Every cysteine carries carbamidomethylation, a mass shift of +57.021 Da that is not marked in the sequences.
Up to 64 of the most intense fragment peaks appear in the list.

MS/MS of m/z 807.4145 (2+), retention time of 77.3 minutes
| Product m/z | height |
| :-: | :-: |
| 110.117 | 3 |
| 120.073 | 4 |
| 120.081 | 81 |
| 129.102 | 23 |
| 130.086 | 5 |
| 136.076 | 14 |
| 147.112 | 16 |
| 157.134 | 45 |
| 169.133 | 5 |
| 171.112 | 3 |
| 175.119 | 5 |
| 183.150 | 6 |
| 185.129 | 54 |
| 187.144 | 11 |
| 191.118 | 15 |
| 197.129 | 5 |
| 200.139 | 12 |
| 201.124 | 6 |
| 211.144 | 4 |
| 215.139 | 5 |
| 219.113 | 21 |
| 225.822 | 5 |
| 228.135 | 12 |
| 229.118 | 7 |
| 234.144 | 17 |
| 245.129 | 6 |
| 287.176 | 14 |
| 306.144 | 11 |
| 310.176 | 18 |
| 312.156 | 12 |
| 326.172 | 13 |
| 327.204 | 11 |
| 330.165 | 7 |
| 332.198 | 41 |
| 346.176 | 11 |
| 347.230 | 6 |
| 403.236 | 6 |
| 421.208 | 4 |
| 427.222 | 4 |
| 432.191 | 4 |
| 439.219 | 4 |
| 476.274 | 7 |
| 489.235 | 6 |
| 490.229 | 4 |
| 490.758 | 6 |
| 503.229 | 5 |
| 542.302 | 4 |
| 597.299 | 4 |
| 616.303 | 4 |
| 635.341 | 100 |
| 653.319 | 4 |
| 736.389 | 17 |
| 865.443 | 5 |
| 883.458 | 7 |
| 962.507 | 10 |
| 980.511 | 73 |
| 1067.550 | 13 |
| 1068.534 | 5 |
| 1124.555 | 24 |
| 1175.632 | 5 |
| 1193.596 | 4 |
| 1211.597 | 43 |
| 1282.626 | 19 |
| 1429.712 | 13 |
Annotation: 147.112 y1 | 310.176 y2 | 439.219 y3 | 635.341 y5 | 736.389 y6 | 883.458 y7 | 980.511 y8 | 490.758 y8++ | 1067.550 y9 | 1124.555 y10 | 1211.597 y11 | 1282.626 y12 | 1429.712 y13 | 185.129 b2 | 332.198 b3 | 403.236 b4 | 129.102 y1-H2O | 130.086 y1-NH3 | 421.208 y3-H2O | 865.443 y7-H2O | 962.507 y8-H2O | 1193.596 y11-H2O | 597.299 y11-H2O++ | 616.303 b7-H2O | 157.134 a2 | 169.133 int. PV-CO | 191.118 int. FA-CO | 197.129 int. PV | 201.124 int. VE-CO | 219.113 int. FA | 229.118 int. VE | 245.129 int. PF | 306.144 int. FAS | 326.172 int. PVE | 346.176 int. PFT | 427.222 int. TPVE | 489.235 int. PVEY | 542.302 int. PFTPV | 120.081 F immonium | 136.076 Y immonium
First choice: AIFASGSPFTPVEYK
Reliability: 0.99
Could also be: n/a
Modified residues: none | Molecular formula: C77H112N16O22 | Precursor error: +0.5 ppm | Explained intensity: 82% | Cleavages seen: 12 of 14 | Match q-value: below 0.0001 | Taxon: Solanum lycopersicum | Precursor neutral mass: 1612.814 Da | Residues whose order the peaks leave open: A1-I2, P11-V12

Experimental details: The sample was prepared from Solanum lycopersicum. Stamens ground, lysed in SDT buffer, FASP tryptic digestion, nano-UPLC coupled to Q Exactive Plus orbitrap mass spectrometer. Sample conditions: strain: Micro-Tom; material: stamens from 10 mm floral buds. The digesting enzyme was trypsin.